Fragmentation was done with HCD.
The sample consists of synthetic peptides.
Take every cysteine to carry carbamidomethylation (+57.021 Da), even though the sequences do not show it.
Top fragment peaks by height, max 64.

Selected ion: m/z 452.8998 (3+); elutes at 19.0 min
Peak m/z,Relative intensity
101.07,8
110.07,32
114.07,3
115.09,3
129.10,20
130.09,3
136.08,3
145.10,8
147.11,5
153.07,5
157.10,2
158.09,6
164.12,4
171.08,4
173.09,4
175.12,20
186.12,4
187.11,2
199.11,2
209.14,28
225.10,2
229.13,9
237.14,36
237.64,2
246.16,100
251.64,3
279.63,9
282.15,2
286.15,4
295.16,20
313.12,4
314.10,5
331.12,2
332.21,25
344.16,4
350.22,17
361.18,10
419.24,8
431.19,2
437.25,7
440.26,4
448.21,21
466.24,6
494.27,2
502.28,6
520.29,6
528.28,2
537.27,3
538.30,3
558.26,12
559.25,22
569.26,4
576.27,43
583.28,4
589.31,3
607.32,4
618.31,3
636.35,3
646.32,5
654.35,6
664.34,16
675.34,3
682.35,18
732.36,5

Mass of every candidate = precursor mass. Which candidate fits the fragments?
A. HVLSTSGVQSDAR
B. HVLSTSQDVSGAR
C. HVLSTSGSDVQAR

Result: A, HVLSTSGVQSDAR.

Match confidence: confident
Fragment matches: 246.16 [y2] | 576.27 [y5] | 237.14 [b2] | 110.07 [imm H] | 209.14 [a2] | 332.21 [b3-H2O] | 559.25 [y5-NH3] | 448.21 [y4] | 175.12 [y1] | 129.10 [int. GV-CO] | 682.35 [b7] | 350.22 [b3] | 664.34 [b7-H2O] | 558.26 [y5-H2O] | 361.18 [y3] | 279.63 [y5-H2O++] | 229.13 [y2-NH3] | 419.24 [b4-H2O] | 101.07 [imm Q] | 437.25 [b4] | 520.29 [b5-H2O] | 158.09 [y1-NH3] | 654.35 [a7] | 732.36 [y7] | 607.32 [b6-H2O] | 313.12 [int. QSD-H2O] | 344.16 [y3-NH3] | 583.28 [b12-NH3++] | 675.34 [y6] | 538.30 [b5] | 157.10 [int. GV] | 431.19 [y4-NH3] | 331.12 [int. QSD]